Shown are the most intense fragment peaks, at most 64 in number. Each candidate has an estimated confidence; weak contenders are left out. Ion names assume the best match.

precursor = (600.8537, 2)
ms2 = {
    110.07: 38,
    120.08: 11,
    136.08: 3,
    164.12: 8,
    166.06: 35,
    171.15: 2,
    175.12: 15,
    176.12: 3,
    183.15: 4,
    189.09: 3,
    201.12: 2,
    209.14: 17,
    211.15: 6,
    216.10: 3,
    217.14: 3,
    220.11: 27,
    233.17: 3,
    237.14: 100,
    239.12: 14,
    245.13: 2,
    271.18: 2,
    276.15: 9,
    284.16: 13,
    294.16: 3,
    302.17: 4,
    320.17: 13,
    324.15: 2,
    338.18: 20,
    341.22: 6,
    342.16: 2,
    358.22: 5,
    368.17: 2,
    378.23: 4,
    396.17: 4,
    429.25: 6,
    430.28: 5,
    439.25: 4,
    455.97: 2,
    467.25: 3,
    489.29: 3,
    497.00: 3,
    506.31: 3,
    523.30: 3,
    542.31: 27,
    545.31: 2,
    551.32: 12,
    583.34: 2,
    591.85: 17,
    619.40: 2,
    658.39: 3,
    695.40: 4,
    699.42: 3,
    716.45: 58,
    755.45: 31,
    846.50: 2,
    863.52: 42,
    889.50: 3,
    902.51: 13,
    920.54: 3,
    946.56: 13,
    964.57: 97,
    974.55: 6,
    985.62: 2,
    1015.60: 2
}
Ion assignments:
175.12,y1
506.31,y4
619.40,y5
716.45,y6
863.52,y7
964.57,y8
551.32,y9^2+
237.14,b2
338.18,b3
695.40,b6
271.18,y2-NH3
489.29,y4-NH3
699.42,y6-NH3
846.50,y7-NH3
946.56,y8-H2O
542.31,y9-H2O^2+
320.17,b3-H2O
467.25,b4-H2O
209.14,a2
591.85,precursor-H2O^2+
183.15,internal-PL-CO
211.15,internal-PL
239.12,internal-HT
245.13,internal-FP
358.22,internal-FPL
429.25,internal-PLFA
110.07,imm H
120.08,imm F
176.12,y1 isotope
Leading candidate: VHTFPLFAIR (0.99)
Elemental formula: C59H89N15O12; Calculated monoisotopic mass: 1199.6815 Da; Matched intensity: 71%; Taxon: Homo sapiens; Precursor neutral mass: 1199.693 Da; Residues whose order the peaks leave open: F7-I9

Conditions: Sample source (organism): Homo sapiens. The proteins had been digested by trypsin. Fragment ions were generated by HCD.